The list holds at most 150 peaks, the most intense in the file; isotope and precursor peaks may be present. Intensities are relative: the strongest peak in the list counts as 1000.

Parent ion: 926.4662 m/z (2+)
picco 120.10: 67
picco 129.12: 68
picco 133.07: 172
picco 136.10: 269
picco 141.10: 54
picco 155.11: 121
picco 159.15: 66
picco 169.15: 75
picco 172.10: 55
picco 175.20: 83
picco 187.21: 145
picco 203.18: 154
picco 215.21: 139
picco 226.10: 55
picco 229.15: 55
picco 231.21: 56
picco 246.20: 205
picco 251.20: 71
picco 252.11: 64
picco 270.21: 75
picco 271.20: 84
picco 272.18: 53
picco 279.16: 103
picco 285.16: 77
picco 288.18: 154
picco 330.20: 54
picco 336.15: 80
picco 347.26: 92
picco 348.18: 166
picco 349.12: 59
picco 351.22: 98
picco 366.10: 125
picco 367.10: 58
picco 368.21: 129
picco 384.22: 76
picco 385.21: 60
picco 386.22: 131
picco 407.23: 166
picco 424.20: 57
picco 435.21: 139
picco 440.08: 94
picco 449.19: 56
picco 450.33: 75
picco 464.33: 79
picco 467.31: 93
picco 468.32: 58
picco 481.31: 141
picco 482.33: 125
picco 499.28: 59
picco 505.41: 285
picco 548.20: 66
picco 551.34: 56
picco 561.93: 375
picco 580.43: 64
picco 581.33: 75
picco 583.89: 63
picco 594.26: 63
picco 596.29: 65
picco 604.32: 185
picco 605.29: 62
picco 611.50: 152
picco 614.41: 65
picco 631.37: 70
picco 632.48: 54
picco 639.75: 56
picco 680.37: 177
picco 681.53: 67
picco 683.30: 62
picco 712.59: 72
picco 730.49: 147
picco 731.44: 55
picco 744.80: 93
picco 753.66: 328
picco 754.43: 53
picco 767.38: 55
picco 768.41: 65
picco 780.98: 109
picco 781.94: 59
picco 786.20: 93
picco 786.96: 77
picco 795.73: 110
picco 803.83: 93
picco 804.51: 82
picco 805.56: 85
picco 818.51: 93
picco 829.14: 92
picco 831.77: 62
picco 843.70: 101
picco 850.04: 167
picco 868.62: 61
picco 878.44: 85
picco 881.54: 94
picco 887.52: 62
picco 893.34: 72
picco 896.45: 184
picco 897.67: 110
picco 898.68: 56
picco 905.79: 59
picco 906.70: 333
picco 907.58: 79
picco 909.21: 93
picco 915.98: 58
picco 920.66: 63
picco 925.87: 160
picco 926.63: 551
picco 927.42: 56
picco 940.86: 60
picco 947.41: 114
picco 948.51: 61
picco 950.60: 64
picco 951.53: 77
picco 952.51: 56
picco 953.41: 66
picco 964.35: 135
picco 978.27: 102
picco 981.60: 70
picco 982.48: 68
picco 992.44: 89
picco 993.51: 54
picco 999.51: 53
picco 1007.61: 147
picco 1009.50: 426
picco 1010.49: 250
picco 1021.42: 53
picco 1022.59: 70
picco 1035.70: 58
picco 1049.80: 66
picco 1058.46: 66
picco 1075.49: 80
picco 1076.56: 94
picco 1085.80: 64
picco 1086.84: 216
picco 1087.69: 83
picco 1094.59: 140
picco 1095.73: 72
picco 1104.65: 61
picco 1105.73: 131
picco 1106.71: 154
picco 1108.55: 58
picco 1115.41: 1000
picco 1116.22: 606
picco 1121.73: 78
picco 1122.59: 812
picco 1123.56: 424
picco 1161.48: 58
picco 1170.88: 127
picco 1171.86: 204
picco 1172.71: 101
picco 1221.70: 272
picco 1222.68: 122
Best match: HNNQGESELIVGNLTLN
Reliability: very high, 99%
Mods: none | Cleavages seen: 11 of 16 | Precursor neutral mass: 1850.918 Da | Cleavage: one end was not made by the enzyme
Assigned peaks: 133.07 is y1; 229.15 is y2-NH3; 246.20 is y2; 330.20 is y3-NH3; 347.26 is y3; 348.18 is b3-H2O; 366.10 is b3; 551.34 is b5; 561.93 is b10²⁺; 614.41 is y6-NH3; 631.37 is y6; 680.37 is b6; 681.53 is b6 iso1; 730.49 is y7; 731.44 is y7 iso1; 753.66 is b14²⁺; 767.38 is b7; 843.70 is y8; 878.44 is b8-H2O; 896.45 is b8; 992.44 is b9-NH3; 993.51 is b9-NH3 iso1; 1009.50 is b9; 1010.49 is b9 iso1; 1094.59 is a10; 1104.65 is b10-H2O; 1122.59 is b10; 1123.56 is b10 iso1; 1172.71 is y11; 1221.70 is b11; 1222.68 is b11 iso1

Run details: Proteins were cut into peptides with trypsin. Spectra were acquired by HCD fragmentation; the instrument was Orbitrap Fusion. Low-resolution MS/MS; allow 0.5 m/z on fragment masses.